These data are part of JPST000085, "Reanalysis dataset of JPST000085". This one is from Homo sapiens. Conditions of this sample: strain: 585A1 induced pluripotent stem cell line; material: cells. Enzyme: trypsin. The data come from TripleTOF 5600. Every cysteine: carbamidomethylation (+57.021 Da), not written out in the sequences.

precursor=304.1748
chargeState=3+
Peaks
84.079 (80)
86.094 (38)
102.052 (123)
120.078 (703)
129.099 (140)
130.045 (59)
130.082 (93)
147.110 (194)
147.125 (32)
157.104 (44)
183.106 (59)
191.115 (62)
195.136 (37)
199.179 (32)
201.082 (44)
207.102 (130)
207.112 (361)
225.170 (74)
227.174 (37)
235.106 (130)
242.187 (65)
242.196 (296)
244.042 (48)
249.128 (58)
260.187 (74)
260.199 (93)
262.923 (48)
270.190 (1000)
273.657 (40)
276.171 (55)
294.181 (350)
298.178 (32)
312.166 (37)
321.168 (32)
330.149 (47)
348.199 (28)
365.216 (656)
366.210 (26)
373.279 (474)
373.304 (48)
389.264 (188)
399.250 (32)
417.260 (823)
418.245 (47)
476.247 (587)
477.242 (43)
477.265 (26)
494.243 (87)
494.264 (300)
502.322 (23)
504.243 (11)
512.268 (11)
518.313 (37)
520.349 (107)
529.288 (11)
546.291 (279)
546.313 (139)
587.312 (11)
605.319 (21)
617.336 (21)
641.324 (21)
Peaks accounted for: 86.094: Imm-L/I; 242.196: a2; 270.190: b2; 273.657: b4++; 276.171: y2-H2O; 294.181: y2; 298.178: p-H2O+++; 312.166: y5-H2O++; 321.168: y5++; 365.216: y3; 389.264: a3; 399.250: b3-H2O; 417.260: b3; 476.247: y4-H2O; 477.242: y4-NH3; 494.264: y4; 546.313: b4; 617.336: b5; 641.324: y5
Best hit: RIFEAFK - 0.95
Mods: none
Monoisotopic mass: 909.5072 Da
Backbone bonds with an ion: 4 of 6
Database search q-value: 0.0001
Protein: Splicing factor 3B subunit 2 (SF3B2, Q13435)
Observed mass: 909.503 Da